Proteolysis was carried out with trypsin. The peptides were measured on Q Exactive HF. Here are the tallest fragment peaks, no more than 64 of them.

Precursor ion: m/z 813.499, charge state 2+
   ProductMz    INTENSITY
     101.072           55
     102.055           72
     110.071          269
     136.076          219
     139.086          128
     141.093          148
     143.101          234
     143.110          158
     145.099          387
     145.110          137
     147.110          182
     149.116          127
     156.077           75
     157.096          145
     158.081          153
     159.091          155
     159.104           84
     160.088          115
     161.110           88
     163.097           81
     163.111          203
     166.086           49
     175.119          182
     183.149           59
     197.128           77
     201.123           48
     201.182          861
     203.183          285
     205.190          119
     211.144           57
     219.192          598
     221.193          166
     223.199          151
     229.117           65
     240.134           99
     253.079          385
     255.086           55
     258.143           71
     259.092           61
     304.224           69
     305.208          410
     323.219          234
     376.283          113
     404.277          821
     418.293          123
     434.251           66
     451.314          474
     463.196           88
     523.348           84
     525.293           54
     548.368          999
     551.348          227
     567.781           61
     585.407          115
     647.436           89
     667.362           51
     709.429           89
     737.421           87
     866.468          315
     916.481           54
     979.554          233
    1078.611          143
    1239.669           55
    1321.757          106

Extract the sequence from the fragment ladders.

The precursor sits at m/z 813.499 with charge 2+, so the neutral mass is 1624.983 Da.

y fragments, read from the C-terminus, starting with one water and one proton (19.018):
y1 451.314: +432.296 = K(+304.21)
y2 548.368: +97.054 = P
y3 647.436: +99.068 = V
Last y -> MH+ (whole peptide): 978.55 = a gap, left open

From the N-terminus, the b series, with one proton (1.007) as its origin:
b1 404.277: +403.270 = V with the terminal +304.21
b2 551.348: +147.071 = F
b3 737.421: +186.073 = W
b4 866.468: +129.047 = E
b5 979.554: +113.086 = L/I
b6 1078.611: +99.057 = V
Gap between the last b ion and the whole peptide (MH+, less water): 529.37 = possibly K(+304.21) + P

Spectrum assigned to (+304.21)-VFWEIVPK(+304.21) (calc. 1624.980 Da). The steps do not tell L from I, so the letters chosen there are not shown by the ladders.

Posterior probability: 99%
Peak annotations:
451.31: y1
548.37: y2
647.44: y3
404.28: b1
551.35: b2
737.42: b3
866.47: b4
979.55: b5
1078.61: b6
376.28: a1
523.35: a2
709.43: a3
463.20: internal FWE
102.06: imm E
159.09: imm W
305.21: whole tag